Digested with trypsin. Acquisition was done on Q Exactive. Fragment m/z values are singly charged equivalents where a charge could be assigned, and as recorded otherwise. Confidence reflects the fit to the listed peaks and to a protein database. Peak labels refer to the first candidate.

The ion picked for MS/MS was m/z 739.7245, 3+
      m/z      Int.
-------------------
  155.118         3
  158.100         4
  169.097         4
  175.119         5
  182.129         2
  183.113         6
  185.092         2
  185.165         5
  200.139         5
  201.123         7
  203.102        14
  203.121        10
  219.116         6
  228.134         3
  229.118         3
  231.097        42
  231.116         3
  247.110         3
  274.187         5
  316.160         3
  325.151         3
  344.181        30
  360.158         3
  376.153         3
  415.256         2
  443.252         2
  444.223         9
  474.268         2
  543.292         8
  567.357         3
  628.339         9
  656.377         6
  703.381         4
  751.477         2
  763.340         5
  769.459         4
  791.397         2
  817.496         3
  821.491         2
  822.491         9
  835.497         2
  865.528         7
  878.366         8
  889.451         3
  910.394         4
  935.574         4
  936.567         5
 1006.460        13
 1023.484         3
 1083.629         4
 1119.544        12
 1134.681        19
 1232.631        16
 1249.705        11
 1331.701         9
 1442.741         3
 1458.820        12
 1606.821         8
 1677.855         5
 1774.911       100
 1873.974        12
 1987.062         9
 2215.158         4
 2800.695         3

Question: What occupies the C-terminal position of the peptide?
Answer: R, that is, arginine.

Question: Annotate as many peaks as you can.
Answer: 169.097 internal-PA, 175.119 y1, 200.139 internal-QV-CO, 201.123 internal-EV-CO, 203.102 a2, 228.134 internal-QV, 229.118 internal-EV, 231.097 b2, 274.187 y2, 344.181 b3, 415.256 a4, 443.252 b4, 444.223 internal-PAFQ, 474.268 y4, 543.292 internal-PAFQV, 656.377 internal-PAFQVL, 763.340 y6, 878.366 y7, 1006.460 y8, 1119.544 y9, 1232.631 y10, 1331.701 y11, 1606.821 y13, 1677.855 y14, 1774.911 y15, 1873.974 y16, 1987.062 y17

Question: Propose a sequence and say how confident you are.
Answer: TELVPAFQVLLKDC[+57.0215]EAEVR - 0.99

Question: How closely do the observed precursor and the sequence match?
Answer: The error is +0.3 ppm relative to the theoretical m/z of 739.7243.

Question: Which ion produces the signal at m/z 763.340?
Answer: m/z 763.340 represents y6, namely the last 6 residues (CEAEVR), charge 1+.

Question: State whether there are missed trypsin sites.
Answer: Total missed: 1 (after K12).

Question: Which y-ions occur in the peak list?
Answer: y1, y2, y4, y6, y7, y8, y9, y10, y11, y13, y14, y15, y16 and y17.